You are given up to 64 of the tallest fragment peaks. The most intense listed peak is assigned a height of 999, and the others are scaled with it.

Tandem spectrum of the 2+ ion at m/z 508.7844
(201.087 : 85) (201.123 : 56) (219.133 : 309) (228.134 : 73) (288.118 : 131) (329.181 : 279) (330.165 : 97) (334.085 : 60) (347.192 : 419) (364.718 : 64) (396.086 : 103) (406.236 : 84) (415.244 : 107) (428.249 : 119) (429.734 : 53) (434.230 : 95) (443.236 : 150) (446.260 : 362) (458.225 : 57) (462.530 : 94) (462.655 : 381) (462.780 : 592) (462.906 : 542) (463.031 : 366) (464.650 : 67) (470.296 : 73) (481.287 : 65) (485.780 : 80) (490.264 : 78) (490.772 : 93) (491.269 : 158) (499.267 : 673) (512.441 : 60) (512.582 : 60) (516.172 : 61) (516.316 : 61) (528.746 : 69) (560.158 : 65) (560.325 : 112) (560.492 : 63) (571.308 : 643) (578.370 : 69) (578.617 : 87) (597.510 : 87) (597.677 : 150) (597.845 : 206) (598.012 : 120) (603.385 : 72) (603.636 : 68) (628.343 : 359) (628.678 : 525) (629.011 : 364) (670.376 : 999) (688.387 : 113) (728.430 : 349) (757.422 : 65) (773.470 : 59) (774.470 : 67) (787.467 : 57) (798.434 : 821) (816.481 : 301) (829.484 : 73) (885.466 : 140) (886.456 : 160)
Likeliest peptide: AEKELVQSL
P(correct): 99%
Elemental formula: C44H77N11O16
Calculated monoisotopic mass: 1015.5550 Da
Share of listed intensity explained: 42%
Bond coverage: 7 of 8
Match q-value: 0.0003
Species: Homo sapiens
Observed mass: 1015.554 Da
Order not fixed by the main ion series: A1-E2
Matched peaks:
(201.087 : 85) [b(2)] (201.123 : 56) [y(2)-H2O] (219.133 : 309) [y(2)] (228.134 : 73) [internal VQ] (288.118 : 131) [unassigned] (329.181 : 279) [b(3)] (330.165 : 97) [y(3)-NH3] (334.085 : 60) [unassigned] (347.192 : 419) [y(3)] (364.718 : 64) [unassigned] (396.086 : 103) [unassigned] (406.236 : 84) [unassigned] (415.244 : 107) [unassigned] (428.249 : 119) [y(4)-H2O] (429.734 : 53) [unassigned] (434.230 : 95) [b(8)-H2O++] (443.236 : 150) [b(8)++] (446.260 : 362) [y(4)] (458.225 : 57) [b(4)] (462.530 : 94) [unassigned] (462.655 : 381) [unassigned] (462.780 : 592) [unassigned] (462.906 : 542) [unassigned] (463.031 : 366) [unassigned] (464.650 : 67) [unassigned] (470.296 : 73) [internal KELV] (481.287 : 65) [unassigned] (485.780 : 80) [unassigned] (490.264 : 78) [unassigned] (490.772 : 93) [unassigned] (491.269 : 158) [unassigned] (499.267 : 673) [unassigned] (512.441 : 60) [unassigned] (512.582 : 60) [unassigned] (516.172 : 61) [unassigned] (516.316 : 61) [unassigned] (528.746 : 69) [unassigned] (560.158 : 65) [unassigned] (560.325 : 112) [unassigned] (560.492 : 63) [unassigned] (571.308 : 643) [b(5)] (578.370 : 69) [unassigned] (578.617 : 87) [unassigned] (597.510 : 87) [unassigned] (597.677 : 150) [unassigned] (597.845 : 206) [unassigned] (598.012 : 120) [unassigned] (603.385 : 72) [unassigned] (603.636 : 68) [unassigned] (628.343 : 359) [unassigned] (628.678 : 525) [unassigned] (629.011 : 364) [unassigned] (670.376 : 999) [b(6)] (688.387 : 113) [y(6)] (728.430 : 349) [unassigned] (757.422 : 65) [unassigned] (773.470 : 59) [unassigned] (774.470 : 67) [unassigned] (787.467 : 57) [unassigned] (798.434 : 821) [b(7)] (816.481 : 301) [y(7)] (829.484 : 73) [unassigned] (885.466 : 140) [b(8)] (886.456 : 160) [unassigned]

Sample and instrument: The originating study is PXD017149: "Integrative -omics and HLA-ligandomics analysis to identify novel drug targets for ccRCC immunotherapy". organism=Homo sapiens. Recorded for this sample: material: tumor tissue; clinical group: clear cell renal cell carcinoma; extract: HLA class I peptides (W6/32 immunoprecipitation). A protease was not used on the sample before the peptides were measured. The instrument in this experiment was LTQ Orbitrap; ions were fragmented by CID.